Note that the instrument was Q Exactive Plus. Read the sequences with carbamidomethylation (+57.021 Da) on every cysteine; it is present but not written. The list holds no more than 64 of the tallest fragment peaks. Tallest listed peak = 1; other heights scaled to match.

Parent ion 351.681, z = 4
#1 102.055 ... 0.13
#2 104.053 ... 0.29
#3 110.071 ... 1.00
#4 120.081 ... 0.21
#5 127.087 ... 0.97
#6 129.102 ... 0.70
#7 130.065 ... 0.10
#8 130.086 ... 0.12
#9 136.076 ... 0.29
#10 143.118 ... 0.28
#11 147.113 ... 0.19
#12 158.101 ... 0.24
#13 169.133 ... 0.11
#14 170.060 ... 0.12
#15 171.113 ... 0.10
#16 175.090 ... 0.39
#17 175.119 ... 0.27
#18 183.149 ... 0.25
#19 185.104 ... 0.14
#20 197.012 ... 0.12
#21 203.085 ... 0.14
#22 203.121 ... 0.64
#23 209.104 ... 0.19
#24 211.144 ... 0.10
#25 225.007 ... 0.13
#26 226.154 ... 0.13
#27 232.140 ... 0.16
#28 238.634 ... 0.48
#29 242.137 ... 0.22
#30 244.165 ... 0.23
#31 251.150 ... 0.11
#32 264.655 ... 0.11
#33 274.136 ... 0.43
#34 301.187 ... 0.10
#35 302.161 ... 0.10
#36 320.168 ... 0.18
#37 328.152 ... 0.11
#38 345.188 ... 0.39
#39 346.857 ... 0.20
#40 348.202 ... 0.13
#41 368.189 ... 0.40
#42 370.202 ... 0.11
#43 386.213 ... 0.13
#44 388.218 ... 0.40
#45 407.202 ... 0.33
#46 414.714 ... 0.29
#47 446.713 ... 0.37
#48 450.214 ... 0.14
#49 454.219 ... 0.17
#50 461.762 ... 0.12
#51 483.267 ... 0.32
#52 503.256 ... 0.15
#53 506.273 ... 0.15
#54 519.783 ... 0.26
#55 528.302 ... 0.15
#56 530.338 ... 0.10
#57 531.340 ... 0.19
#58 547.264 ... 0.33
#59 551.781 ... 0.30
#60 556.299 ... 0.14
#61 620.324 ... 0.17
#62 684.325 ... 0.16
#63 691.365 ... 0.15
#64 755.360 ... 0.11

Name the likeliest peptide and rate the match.
AMVPLHAHPAGM[Oxidation]R, probability 99%

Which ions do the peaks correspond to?
175.119: y1; 450.214: y4; 547.264: y5; 274.136: y5^2+; 684.325: y6; 755.360: y7; 446.713: y8^2+; 503.256: y9^2+; 551.781: y10^2+; 368.189: y10^3+; 203.085: b2; 386.213: y4-64; 483.267: y5-64; 242.137: y5-64^2+; 620.324: y6-64; 691.365: y7-64; 414.714: y8-64^2+; 519.783: y10-64^2+; 175.090: a2; 348.202: PLH internal; 556.299: PLHAH internal; 104.053: imm. M; 110.071: imm. H

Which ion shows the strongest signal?
You are looking at imm. H at m/z 110.071, which corresponds to the immonium ion of histidine.

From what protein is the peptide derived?
Polymerase delta-interacting protein 3 (Poldip3, Q8BG81), residues 156 to 168.

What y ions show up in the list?
y1, y4, y5, y6, y7, y8, y9 and y10.